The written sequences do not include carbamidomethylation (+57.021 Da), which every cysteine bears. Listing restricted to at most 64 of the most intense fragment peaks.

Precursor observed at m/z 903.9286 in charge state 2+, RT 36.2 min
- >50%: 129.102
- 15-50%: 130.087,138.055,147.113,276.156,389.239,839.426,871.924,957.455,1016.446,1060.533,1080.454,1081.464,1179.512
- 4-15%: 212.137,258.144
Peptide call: KLQEEVDDANM[+15.9949]ELEK [0.90]
Chemical formula: C74H123N19O31S
Theoretical neutral mass: 1805.8353 Da
Explained intensity: 75%
Backbone bonds with an ion: 6 of 14
Neutral mass: 1805.843 Da
Peak annotations:
147.11  y1
276.16  y2
389.24  y3
1080.45  y9
1179.51  y10
957.46  b8
129.10  y1-H2O
130.09  y1-NH3
258.14  y2-H2O
871.92  precursor-CH4SO^2
1081.46  y9+i

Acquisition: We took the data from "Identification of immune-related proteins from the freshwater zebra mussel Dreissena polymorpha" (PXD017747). The sample derives from Dreissena polymorpha. The protein sample was treated with trypsin for digestion. Spectra from Q Exactive HF.